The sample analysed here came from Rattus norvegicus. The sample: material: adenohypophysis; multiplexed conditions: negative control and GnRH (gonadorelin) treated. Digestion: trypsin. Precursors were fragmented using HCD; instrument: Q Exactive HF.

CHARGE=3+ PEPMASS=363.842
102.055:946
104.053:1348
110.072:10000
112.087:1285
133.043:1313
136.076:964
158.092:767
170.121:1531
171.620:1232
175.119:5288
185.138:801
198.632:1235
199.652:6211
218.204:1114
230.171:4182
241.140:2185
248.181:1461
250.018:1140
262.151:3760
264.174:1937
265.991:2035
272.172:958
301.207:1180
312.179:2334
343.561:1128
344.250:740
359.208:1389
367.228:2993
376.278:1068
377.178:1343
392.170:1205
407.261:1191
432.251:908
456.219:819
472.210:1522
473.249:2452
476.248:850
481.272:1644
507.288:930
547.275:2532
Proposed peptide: (tmt)-AMDAC(cam)HR, probability 99%
Mods: a TMT 6/10/11-plex tag on the N-terminus and carbamidomethylation on C5
Intensity explained: 42%
Bonds covered: 6 of 6
From protein: WD repeat-containing protein 81 (Wdr81, D4A929)
Taxon: Rattus norvegicus
Measured neutral mass: 1088.504 Da
Ion assignments: y1 (175.119) | y2 (312.179) | y3 (472.210) | b1 (301.207) | b2 (432.251) | b3 (547.275) | y1-NH3 (158.092) | imm(M) (104.053) | imm(H) (110.072) | imm(R-NH3) (112.087) | imm(C(cam)) (133.043) | whole tag (230.171)